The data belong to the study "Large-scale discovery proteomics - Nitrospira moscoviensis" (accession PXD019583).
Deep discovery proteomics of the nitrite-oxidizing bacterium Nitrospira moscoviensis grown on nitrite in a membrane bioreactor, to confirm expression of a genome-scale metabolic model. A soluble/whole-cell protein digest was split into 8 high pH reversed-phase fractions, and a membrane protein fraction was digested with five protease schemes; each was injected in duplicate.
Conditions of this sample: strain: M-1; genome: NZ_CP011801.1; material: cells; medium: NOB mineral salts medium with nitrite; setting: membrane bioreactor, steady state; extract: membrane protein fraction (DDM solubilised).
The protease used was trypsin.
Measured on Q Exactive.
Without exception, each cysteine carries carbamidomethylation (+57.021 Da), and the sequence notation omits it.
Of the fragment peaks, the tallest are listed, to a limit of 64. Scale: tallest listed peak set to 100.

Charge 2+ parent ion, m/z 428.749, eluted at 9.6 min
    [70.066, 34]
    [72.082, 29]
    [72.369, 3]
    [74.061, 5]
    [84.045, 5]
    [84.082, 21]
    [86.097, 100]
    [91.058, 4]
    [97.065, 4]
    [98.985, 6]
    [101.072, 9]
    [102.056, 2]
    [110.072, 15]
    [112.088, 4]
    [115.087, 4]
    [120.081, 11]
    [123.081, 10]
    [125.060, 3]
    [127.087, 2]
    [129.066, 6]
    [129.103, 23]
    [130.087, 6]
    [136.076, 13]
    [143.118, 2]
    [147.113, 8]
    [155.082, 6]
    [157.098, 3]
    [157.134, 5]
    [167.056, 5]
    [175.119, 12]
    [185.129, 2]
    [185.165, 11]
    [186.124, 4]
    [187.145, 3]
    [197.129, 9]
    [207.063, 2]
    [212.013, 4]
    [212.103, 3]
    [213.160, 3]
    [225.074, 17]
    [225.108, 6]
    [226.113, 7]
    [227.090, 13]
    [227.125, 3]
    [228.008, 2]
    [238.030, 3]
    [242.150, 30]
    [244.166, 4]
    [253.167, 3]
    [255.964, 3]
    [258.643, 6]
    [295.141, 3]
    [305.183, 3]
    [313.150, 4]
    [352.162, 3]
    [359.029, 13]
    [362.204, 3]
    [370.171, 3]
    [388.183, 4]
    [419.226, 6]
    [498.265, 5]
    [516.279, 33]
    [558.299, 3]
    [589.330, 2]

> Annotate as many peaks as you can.
70.066 -> Imm-P, 72.082 -> Imm-V, 74.061 -> Imm-T, 84.082 -> Imm-K-NH3, 86.097 -> Imm-L/I, 101.072 -> a2, 127.087 -> int PG-CO, 129.066 -> b2, 129.103 -> y1-H2O, 130.087 -> y1-NH3, 147.113 -> y1, 155.082 -> int PG, 157.134 -> int AL-CO, 185.129 -> int AL, 185.165 -> int LV-CO, 186.124 -> y2-H2O, 197.129 -> int VP, 212.103 -> int PGG, 213.160 -> int LV, 242.150 -> b3, 258.643 -> y6++, 305.183 -> y3, 313.150 -> int PGGT, 362.204 -> y4, 370.171 -> int PGGTG, 419.226 -> y5, 498.265 -> y6-H2O, 516.279 -> y6

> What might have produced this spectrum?
GALVPGGTGK
Chance of being right: 99%

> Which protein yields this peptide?
Iron(III) dicitrate transport protein FecA (fecA, A0A0K2G9R9), residues 72 to 81.